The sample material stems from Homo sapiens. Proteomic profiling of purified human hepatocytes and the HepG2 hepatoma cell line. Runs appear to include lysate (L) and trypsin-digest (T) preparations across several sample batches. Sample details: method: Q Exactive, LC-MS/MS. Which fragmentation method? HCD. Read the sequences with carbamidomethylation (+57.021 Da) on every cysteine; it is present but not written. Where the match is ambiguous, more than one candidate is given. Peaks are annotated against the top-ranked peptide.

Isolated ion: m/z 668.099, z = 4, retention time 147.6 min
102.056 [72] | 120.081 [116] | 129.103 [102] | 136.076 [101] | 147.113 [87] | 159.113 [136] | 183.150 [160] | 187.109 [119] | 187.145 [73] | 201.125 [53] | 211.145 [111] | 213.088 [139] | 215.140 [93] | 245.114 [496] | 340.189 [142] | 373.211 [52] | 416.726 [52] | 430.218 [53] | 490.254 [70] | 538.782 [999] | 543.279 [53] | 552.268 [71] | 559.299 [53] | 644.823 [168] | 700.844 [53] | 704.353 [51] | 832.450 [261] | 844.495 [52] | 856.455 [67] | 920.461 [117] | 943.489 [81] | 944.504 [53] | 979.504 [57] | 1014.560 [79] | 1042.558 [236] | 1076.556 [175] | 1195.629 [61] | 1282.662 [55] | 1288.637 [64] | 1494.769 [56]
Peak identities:
| m/z | ion |
|---|---|
| 245.114 | y2 |
| 373.211 | y3 |
| 979.504 | y8 |
| 490.254 | y8^2 |
| 1076.556 | y9 |
| 538.782 | y9^2 |
| 1288.637 | y11 |
| 644.823 | y11^2 |
| 430.218 | y11^3 |
| 543.279 | y14^3 |
| 187.109 | b2 |
| 1042.558 | b10 |
| 159.113 | a2 |
| 1014.560 | a10 |
| 183.150 | int(PI-CO) |
| 211.145 | int(PI) |
| 213.088 | int(PD) |
| 340.189 | int(PIE) |
| 552.268 | int(PIEPD) |
| 704.353 | int(PPVSHW) |
| 102.056 | imm E |
Rank 1: VSTDLLREGAPIEPDPPVSHWKPE (90%)
Molecular formula: C120H185N31O38
Calculated mass: 2668.3497 Da
Cleavages seen: 7 of 23
From protein: Serine/threonine-protein phosphatase PGAM5, mitochondrial (PGAM5, Q96HS1)
Protein's organism: Homo sapiens